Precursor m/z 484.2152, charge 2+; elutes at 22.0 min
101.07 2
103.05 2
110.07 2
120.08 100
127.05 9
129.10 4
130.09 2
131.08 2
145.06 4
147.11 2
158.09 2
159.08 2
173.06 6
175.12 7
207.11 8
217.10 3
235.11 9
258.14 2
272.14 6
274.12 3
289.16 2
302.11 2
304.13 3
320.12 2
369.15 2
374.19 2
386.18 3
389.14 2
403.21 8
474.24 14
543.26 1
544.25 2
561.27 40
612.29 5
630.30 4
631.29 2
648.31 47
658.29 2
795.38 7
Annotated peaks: 120.08 -> immonium F, 131.08 -> internal SA-CO, 145.06 -> a2+, 158.09 -> y1-NH3+, 159.08 -> internal SA, 173.06 -> b2+, 175.12 -> y1+, 207.11 -> internal FS-CO, 217.10 -> internal FS-H2O, 235.11 -> internal FS, 272.14 -> y2-NH3+, 289.16 -> y2+, 302.11 -> b3-H2O+, 320.12 -> b3+, 386.18 -> y3-NH3+, 389.14 -> b4-H2O+, 403.21 -> y3+, 474.24 -> y4+, 543.26 -> y5-H2O+, 544.25 -> y5-NH3+, 561.27 -> y5+, 630.30 -> y6-H2O+, 648.31 -> y6+, 795.38 -> y7+
Sequence: GDFSSANNR [very high, 99%]
Modifications: none
Precursor mass error: +0.3 ppm
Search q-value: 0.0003
Observed mass: 966.416 Da
Order not fixed by the main ion series: G1-D2

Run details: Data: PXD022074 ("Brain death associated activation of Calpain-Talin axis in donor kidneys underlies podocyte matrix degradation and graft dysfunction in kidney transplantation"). Taxonomy: Homo sapiens. Conditions of this sample: run type: fraction series; material: kidney cortex biopsy, pooled; fraction: gel slice 10. Proteins were digested with trypsin. Data were collected on Q Exactive HF.